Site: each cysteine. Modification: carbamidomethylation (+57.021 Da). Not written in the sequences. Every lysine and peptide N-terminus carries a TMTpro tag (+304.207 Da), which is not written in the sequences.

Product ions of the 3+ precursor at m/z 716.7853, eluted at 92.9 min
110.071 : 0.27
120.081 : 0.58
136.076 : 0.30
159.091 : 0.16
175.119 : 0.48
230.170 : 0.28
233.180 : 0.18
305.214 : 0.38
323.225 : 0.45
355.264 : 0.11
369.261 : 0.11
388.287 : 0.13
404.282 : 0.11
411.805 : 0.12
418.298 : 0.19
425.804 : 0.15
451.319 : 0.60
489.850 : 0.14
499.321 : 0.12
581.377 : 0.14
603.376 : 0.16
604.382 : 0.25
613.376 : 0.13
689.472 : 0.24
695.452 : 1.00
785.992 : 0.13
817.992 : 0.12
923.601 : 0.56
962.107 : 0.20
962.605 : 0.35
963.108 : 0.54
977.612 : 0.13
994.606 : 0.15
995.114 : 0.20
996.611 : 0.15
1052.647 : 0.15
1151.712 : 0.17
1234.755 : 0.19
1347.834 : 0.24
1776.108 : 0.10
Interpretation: KLM(ox)VEPLQAILIR, secure, 99%
Modifications: oxidation on M3
Theoretical neutral mass: 2147.3361 Da
Intensity explained: 38%
Bonds covered: 7 of 12
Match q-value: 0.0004
Source protein: Cullin-2 (CUL2, Q13617)
Residues: 149-161
Precursor neutral mass: 2147.334 Da
Stretches of unproven order: P6-A9
Peak annotations:
y1 175.12
y8 923.60
y9 1052.65
y10 1151.71
b1^2 369.26
b2^2 425.80
b3^2 499.32
b5^2 613.38
b9^2 817.99
y11-64 1234.76
y12-64 1347.83
prec-64^3 695.45
cleaved tag 305.21

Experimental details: Organism of origin: Homo sapiens. For digestion, trypsin was used. Instrument: Orbitrap Exploris 480; fragmentation: HCD.